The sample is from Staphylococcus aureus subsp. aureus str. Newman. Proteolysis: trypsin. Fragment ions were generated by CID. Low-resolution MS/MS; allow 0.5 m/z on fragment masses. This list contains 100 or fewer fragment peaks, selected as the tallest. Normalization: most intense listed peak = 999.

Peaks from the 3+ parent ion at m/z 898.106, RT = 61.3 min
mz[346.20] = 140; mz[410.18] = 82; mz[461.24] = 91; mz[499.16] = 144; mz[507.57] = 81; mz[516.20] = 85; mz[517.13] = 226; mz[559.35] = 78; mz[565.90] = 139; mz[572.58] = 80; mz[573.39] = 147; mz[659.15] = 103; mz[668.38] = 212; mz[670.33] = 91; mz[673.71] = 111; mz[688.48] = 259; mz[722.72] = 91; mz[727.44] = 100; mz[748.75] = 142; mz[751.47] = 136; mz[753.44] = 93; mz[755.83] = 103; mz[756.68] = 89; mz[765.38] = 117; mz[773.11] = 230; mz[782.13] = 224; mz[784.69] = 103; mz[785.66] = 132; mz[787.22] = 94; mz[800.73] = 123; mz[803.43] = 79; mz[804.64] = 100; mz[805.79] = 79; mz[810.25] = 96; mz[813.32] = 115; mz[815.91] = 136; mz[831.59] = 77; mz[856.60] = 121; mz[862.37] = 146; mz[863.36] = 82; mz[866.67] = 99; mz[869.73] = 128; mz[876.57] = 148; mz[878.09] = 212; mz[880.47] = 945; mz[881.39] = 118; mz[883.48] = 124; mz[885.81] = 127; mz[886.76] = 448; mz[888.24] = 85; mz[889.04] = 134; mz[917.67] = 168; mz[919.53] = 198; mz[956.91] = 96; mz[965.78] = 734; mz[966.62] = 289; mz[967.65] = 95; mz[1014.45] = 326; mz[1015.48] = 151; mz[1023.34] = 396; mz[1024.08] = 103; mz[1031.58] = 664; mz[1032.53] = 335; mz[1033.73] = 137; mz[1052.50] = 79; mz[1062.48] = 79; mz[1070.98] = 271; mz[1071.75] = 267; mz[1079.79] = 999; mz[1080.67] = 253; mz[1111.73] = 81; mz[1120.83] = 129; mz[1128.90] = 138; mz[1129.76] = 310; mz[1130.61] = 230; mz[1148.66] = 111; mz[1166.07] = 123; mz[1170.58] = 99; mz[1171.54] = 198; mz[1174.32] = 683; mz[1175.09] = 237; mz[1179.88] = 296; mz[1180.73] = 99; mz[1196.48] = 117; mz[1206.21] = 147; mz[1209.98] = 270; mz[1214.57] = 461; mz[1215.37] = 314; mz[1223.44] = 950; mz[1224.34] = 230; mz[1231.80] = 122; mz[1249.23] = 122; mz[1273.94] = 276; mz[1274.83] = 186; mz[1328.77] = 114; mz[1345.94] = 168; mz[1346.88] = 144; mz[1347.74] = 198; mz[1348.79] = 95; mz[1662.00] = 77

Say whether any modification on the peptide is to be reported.
Yes. Reportable: carbamidomethylation on C2.

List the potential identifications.
SC[+57.0215]STVIDRPMTVNTVNNDVKDAQK, near certain

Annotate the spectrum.
y_3 (346.20); y_4 (461.24); y_12 2+ (673.71); y_6 (688.48); b_14 2+ (782.13); y_7 (803.43); b_15 2+ (831.59); y_8 (917.67); b_8 (919.53); y_17 2+ (965.78); y_18 2+ (1023.34); y_9 (1031.58); y_9 M+1 (1032.53); b_19 2+ (1052.50); y_19 2+ (1079.79); b_21 2+ (1174.32); y_21 2+ (1179.88); b_22 2+ (1209.98); y_22 2+ (1223.44); y_11 (1231.80); b_23 2+ (1273.94); b_12 (1347.74); b_12 M+1 (1348.79); b_15 (1662.00)

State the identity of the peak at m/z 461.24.
It is y_4 at m/z 461.24: the last 4 residues (DAQK), charge 1+.

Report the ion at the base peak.
Identity of m/z 1079.79: y_19 2+ - the last 19 residues (IDRPMTVNTVNNDVKDAQK), charge 2+.

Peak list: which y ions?
y3, y4, y6, y7, y8, y9, y11, y12, y17, y18, y19, y21 and y22.